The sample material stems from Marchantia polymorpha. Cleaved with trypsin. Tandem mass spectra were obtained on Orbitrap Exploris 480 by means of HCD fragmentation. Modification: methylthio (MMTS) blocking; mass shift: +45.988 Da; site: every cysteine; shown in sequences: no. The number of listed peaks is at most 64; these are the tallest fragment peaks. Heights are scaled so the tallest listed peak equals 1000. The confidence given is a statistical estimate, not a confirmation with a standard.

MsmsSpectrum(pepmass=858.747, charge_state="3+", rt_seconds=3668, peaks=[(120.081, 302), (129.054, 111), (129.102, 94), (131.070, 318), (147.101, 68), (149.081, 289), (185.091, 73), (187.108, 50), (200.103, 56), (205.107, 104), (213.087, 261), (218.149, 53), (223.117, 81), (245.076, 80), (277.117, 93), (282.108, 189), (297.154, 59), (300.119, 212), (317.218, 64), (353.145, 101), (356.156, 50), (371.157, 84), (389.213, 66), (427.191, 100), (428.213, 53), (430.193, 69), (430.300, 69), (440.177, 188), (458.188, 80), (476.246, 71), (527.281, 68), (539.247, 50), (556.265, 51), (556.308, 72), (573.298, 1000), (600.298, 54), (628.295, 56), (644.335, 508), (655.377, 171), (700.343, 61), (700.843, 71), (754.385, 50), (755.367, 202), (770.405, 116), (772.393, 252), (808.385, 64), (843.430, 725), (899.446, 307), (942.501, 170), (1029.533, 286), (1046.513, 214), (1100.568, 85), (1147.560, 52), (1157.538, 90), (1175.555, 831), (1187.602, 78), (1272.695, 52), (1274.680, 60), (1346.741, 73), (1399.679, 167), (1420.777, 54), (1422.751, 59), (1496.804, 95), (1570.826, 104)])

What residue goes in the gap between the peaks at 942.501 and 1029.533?
Difference 87.032, in line with serine (S) (residue mass 87.032).

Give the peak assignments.
218.15 -> y2+, 389.21 -> y4+, 476.25 -> y5+, 573.30 -> y6+, 644.34 -> y7+, 772.39 -> y8+, 843.43 -> y9+, 942.50 -> y10+, 1029.53 -> y11+, 1100.57 -> y12+, 1187.60 -> y13+, 1399.68 -> y15+, 700.34 -> y15++, 556.31 -> b6+, 655.38 -> b7+, 770.41 -> b8+, 899.45 -> b9+, 1046.51 -> b10+, 1175.56 -> b11+, 129.10 -> y1-H2O+, 754.39 -> y8-H2O+, 755.37 -> y8-NH3+, 1157.54 -> b11-H2O+, 628.30 -> b12-NH3++, 1147.56 -> a11+, 185.09 -> int(PS), 187.11 -> int(SV), 200.10 -> int(AQ), 213.09 -> int(PD), 245.08 -> int(DE), 277.12 -> int(EF), 282.11 -> int(PDS-H2O), 297.15 -> int(QAP), 300.12 -> int(PDS), 356.16 -> int(PSGN), 371.16 -> int(PDSA), 427.19 -> int(PSGNA), 428.21 -> int(PTSAA), 458.19 -> int(PDSAS), 527.28 -> int(PTSAAV), 120.08 -> imm. F, 700.84 -> y15++ isotope

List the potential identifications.
  KPTSAAVDEFEPDSASVAQAPSGNAK	almost certain

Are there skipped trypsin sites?
None present.